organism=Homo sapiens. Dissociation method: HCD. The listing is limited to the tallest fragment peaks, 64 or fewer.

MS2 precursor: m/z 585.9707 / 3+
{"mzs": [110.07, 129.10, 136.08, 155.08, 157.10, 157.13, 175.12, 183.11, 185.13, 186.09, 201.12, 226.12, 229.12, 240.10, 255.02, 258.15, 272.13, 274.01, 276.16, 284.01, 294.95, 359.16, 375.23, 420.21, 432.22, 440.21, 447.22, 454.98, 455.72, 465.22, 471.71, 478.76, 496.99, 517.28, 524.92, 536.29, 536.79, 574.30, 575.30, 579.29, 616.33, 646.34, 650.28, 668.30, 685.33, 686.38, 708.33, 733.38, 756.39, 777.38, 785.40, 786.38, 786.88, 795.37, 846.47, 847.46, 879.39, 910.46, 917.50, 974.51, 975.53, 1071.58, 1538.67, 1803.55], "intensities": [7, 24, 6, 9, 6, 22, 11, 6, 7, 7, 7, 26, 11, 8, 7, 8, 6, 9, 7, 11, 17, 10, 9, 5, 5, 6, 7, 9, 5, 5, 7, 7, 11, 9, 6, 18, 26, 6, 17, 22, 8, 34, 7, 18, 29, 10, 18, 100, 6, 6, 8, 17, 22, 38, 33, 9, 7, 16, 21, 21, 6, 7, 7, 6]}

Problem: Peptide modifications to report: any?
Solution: No reportable modification.

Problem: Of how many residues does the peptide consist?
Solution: Residue count: 17.

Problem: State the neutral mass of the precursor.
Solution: The calculation (m/z − 1.00728) × 3 returns 1754.890 Da.

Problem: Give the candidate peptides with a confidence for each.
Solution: ANKQDQPGALSAAEVEK (very high)

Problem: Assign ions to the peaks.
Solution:
129.10,y1-H2O
155.08,internal-PG
157.13,internal-AL-CO
183.11,internal-LS-H2O
185.13,internal-AL
186.09,b2
201.12,internal-LS
226.12,internal-QP
229.12,internal-EV
258.15,y2-H2O
272.13,internal-AAE
276.16,y2
359.16,internal-SAAE
375.23,y3
420.21,b8^2
447.22,b9-NH3^2
455.72,b9^2
478.76,y10-H2O^2
536.29,y11^2
575.30,y5
646.34,y6
668.30,b6-NH3
685.33,b6
733.38,y7
846.47,y8
910.46,b9
917.50,y9
974.51,y10
1071.58,y11

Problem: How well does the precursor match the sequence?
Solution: The error is +5.9 ppm, given a calculated m/z of 585.9672.